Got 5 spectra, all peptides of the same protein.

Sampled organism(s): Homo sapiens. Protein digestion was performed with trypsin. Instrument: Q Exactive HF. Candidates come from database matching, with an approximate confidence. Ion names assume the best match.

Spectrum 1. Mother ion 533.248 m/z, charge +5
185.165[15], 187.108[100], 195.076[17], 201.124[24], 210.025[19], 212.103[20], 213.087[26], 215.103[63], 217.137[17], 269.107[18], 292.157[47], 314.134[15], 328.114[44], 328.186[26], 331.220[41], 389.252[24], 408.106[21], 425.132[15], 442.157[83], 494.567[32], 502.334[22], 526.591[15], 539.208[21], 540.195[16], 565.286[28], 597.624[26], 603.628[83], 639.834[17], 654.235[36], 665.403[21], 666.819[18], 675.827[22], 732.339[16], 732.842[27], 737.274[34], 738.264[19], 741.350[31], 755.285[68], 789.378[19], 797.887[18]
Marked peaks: [(331.220, "y(2)"), (292.157, "y(4)(2+)"), (675.827, "y(10)(2+)"), (741.350, "y(11)(2+)"), (494.567, "y(11)(3+)"), (797.887, "y(12)(2+)"), (565.286, "y(13)(3+)"), (603.628, "y(14)(3+)"), (212.103, "b(2)"), (442.157, "b(4)"), (539.208, "b(5)"), (654.235, "b(6)"), (755.285, "b(7)"), (666.819, "y(10)-H2O(2+)"), (732.339, "y(11)-H2O(2+)"), (789.378, "y(12)-NH3(2+)"), (195.076, "b(2)-NH3"), (425.132, "b(4)-NH3"), (737.274, "b(7)-H2O"), (738.264, "b(7)-NH3"), (187.108, "internal VD-CO"), (201.124, "internal TV"), (213.087, "internal PD"), (215.103, "internal VD"), (269.107, "internal MH"), (314.134, "internal PDT"), (328.114, "internal PDD"), (328.186, "internal DVI"), (540.195, "internal PDDPD"), (732.842, "y(11)-H2O(2+)+i")]
Leading candidate: NPDDPDTVDVIMHMLDRDHDRR [probable]; or PNDDPDTVDVIMHMLDRDHDRR [unlikely]
These differ by one swap of neighbours.

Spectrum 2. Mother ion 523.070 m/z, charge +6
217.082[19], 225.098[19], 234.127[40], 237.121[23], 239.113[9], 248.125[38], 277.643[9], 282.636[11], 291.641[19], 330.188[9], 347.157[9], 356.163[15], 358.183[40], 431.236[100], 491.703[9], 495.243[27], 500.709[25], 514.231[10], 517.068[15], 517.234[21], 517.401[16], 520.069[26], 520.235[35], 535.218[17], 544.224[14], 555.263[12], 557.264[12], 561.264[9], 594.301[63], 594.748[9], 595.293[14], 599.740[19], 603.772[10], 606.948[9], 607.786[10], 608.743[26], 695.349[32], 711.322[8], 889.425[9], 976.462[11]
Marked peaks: [(431.236, "y(4)"), (594.301, "y(5)"), (695.349, "y(6)"), (889.425, "y(8)"), (976.462, "y(9)"), (557.264, "y(10)(2+)"), (607.786, "y(11)(2+)"), (561.264, "y(16)(3+)"), (606.948, "y(17)(3+)"), (358.183, "b(4)"), (495.243, "b(5)"), (248.125, "b(5)(2+)"), (291.641, "b(6)(2+)"), (711.322, "b(7)"), (356.163, "b(7)(2+)"), (500.709, "b(10)(2+)"), (544.224, "b(11)(2+)"), (608.743, "b(12)(2+)"), (282.636, "b(6)-H2O(2+)"), (347.157, "b(7)-H2O(2+)"), (491.703, "b(10)-H2O(2+)"), (535.218, "b(11)-H2O(2+)"), (599.740, "b(12)-H2O(2+)"), (330.188, "a(4)"), (520.069, "parent-H2O(6+)"), (520.235, "parent-NH3(6+)"), (217.082, "internal SE"), (225.098, "internal HS"), (239.113, "internal HT")]
Leading candidate: RGSGHSESSDSEVHSGVSHTHSGHTYGQAR [confident]

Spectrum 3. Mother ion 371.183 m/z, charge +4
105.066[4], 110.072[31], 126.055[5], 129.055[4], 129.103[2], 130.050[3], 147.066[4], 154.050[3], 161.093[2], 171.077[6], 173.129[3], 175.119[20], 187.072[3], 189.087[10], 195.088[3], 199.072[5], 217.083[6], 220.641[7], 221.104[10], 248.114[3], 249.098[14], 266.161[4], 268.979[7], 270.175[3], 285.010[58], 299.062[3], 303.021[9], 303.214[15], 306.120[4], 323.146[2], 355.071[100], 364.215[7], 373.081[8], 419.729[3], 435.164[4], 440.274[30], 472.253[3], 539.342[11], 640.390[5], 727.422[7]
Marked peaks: [(175.119, "y(1)"), (303.214, "y(2)"), (440.274, "y(3)"), (220.641, "y(3)(2+)"), (539.342, "y(4)"), (270.175, "y(4)(2+)"), (640.390, "y(5)"), (727.422, "y(6)"), (364.215, "y(6)(2+)"), (472.253, "y(8)(2+)"), (419.729, "y(7)-H2O(2+)"), (199.072, "b(2)-NH3"), (323.146, "internal QHG"), (110.072, "immonium H")]
Leading candidate: SQHGESESTVHKR [confident]

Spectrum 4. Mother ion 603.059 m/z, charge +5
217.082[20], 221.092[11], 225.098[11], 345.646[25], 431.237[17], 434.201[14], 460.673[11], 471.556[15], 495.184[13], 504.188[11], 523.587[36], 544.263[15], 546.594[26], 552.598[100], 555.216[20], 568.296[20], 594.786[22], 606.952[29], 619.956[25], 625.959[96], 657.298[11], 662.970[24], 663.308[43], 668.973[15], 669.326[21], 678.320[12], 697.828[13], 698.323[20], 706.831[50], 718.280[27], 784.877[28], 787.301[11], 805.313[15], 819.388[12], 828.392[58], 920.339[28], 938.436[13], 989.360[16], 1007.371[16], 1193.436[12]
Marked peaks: [(431.237, "y(4)"), (568.296, "y(5)"), (544.263, "y(10)(2+)"), (594.786, "y(11)(2+)"), (706.831, "y(13)(2+)"), (471.556, "y(13)(3+)"), (784.877, "y(15)(2+)"), (523.587, "y(15)(3+)"), (828.392, "y(16)(2+)"), (552.598, "y(16)(3+)"), (606.952, "y(17)(3+)"), (938.436, "y(18)(2+)"), (625.959, "y(18)(3+)"), (668.973, "y(19)(3+)"), (555.216, "b(6)"), (718.280, "b(7)"), (805.313, "b(8)"), (920.339, "b(9)"), (460.673, "b(9)(2+)"), (1007.371, "b(10)"), (504.188, "b(10)(2+)"), (1193.436, "b(12)"), (697.828, "y(13)-H2O(2+)"), (698.323, "y(13)-NH3(2+)"), (819.388, "y(16)-H2O(2+)"), (787.301, "b(8)-H2O"), (989.360, "b(10)-H2O"), (495.184, "b(10)-H2O(2+)"), (217.082, "internal SE"), (221.092, "internal GY"), (225.098, "internal HS")]
Leading candidate: GSGHSEYSDSEGYSGVSHTHSGHTHGQAR [confident]

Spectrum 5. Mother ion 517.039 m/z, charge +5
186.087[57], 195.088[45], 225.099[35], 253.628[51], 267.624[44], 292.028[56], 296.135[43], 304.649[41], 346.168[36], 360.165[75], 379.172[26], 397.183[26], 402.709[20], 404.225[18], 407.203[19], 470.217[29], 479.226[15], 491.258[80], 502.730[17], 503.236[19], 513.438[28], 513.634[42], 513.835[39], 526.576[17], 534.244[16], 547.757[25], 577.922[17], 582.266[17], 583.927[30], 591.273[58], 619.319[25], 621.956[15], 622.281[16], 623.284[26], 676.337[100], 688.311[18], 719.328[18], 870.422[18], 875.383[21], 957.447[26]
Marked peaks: [(404.225, "y(3)"), (491.258, "y(4)"), (619.319, "y(5)"), (676.337, "y(6)"), (407.203, "y(7)(2+)"), (870.422, "y(8)"), (957.447, "y(9)"), (479.226, "y(9)(2+)"), (547.757, "y(10)(2+)"), (688.311, "y(13)(2+)"), (526.576, "y(15)(3+)"), (875.383, "y(17)(2+)"), (583.927, "y(17)(3+)"), (195.088, "b(2)"), (296.135, "b(3)"), (397.183, "b(4)"), (534.244, "b(5)"), (267.624, "b(5)(2+)"), (719.328, "b(7)"), (360.165, "b(7)(2+)"), (502.730, "b(10)(2+)"), (470.217, "y(9)-H2O(2+)"), (582.266, "y(11)-H2O(2+)"), (379.172, "b(4)-H2O"), (623.284, "b(13)-H2O(2+)"), (513.438, "parent-H2O(5+)"), (513.634, "parent-NH3(5+)"), (186.087, "internal GQ"), (225.099, "internal HS"), (503.236, "b(10)(2+)+i"), (513.835, "parent-NH3(5+)+i")]
Leading candidate: HGTTHGQIGDTTGHSHSGHGQSTQR [confident]

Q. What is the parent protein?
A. Filaggrin-2 (FLG2, Q5D862).